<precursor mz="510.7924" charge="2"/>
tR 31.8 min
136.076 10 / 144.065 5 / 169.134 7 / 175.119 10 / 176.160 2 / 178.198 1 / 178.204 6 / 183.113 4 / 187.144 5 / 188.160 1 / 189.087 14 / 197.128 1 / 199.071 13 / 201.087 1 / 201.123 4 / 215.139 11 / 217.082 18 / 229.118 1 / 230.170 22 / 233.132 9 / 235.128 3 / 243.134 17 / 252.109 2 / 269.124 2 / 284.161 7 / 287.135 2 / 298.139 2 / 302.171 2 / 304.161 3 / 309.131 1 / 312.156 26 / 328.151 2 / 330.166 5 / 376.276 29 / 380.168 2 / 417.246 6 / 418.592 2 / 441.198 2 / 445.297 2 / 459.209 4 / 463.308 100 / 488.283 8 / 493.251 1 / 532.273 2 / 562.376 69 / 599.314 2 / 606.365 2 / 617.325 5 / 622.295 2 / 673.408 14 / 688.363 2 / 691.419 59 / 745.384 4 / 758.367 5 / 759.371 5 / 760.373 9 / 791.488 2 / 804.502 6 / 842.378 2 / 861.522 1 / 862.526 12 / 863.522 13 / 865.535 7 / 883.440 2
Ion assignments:
* 376.276 = y1
* 463.308 = y2
* 562.376 = y3
* 691.419 = y4
* 804.502 = y5
* 217.082 = b2
* 330.166 = b3
* 459.209 = b4
* 445.297 = y2-H2O
* 673.408 = y4-H2O
* 199.071 = b2-H2O
* 312.156 = b3-H2O
* 441.198 = b4-H2O
* 189.087 = a2
* 302.171 = a3
* 187.144 = int. TI-CO
* 197.128 = int. TI-H2O
* 201.123 = int. EV-CO
* 215.139 = int. TI
* 229.118 = int. EV
* 243.134 = int. IE
* 230.170 = whole tag
Hits:
1) DTIEVSK(tmt) (very high)
Modifications: a TMT 6/10/11-plex tag on K7
Calculated monoisotopic mass: 1019.5702 Da
Error: +0.1 ppm
Share of listed intensity explained: 71%
From protein: Prolow-density lipoprotein receptor-related protein 1 (Lrp1, Q91ZX7)
Location: 3125-3131
Precursor neutral mass: 1019.570 Da

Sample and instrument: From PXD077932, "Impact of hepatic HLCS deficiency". Sample species: Mus musculus. Liver lysed in 8 M urea/TEAB, digested with LysC and trypsin, TMT 10-plex labelled, basic pH reverse-phase fractionation into 24 fractions, each run 2 h on Easy nLC 1200 with Orbitrap Fusion Lumos, HCD MS2. Sample conditions: run type: fraction series; material: liver; genotype: Hlcs floxed; time: 24 h fasted; tmt mix: eGFP-injected control and iCre-injected Hlcs liver knockout; fraction: 4. For digestion, trypsin was used. The measurements used Orbitrap Fusion Lumos as the mass spectrometer and HCD for fragmentation.